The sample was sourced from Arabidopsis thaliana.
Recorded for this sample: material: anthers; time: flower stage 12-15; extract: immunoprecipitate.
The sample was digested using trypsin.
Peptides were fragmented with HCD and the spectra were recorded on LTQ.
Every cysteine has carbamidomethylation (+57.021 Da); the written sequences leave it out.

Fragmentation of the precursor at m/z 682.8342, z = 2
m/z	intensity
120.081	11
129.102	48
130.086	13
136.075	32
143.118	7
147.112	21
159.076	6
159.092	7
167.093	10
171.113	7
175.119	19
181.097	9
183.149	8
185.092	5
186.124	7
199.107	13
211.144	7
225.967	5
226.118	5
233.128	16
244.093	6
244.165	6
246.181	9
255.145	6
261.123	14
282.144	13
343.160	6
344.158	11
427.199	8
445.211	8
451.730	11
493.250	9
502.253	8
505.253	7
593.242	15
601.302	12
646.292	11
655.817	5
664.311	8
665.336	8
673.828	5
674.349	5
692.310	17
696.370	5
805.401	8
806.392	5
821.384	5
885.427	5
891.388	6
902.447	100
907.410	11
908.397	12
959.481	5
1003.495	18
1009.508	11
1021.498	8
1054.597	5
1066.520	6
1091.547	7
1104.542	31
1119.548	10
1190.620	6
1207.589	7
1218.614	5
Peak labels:
* 136.075 = imm Y
* 171.113 = int PT-CO
* 175.119 = y1
* 181.097 = int PT-H2O
* 183.149 = int PI-CO
* 199.107 = int PT
* 211.144 = int PI
* 233.128 = a2
* 261.123 = b2
* 344.158 = b3-H2O
* 445.211 = b4-H2O
* 451.730 = y8^2
* 493.250 = y9-H2O^2
* 502.253 = y9^2
* 593.242 = y5
* 601.302 = y11^2
* 673.828 = precursor-H2O^2
* 692.310 = y6
* 805.401 = y7
* 885.427 = y8-NH3
* 902.447 = y8
* 1003.495 = y9
* 1104.542 = y10
Candidate peptides:
* YPTTPIVCSGNR	firm, 99%
Chemical formula: C58H93N17O19S | Theoretical neutral mass: 1363.6554 Da | Precursor mass error: -1.2 ppm | Backbone bonds with an ion: 8 of 11 | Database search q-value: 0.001 | Stretches of unproven order: C8-N11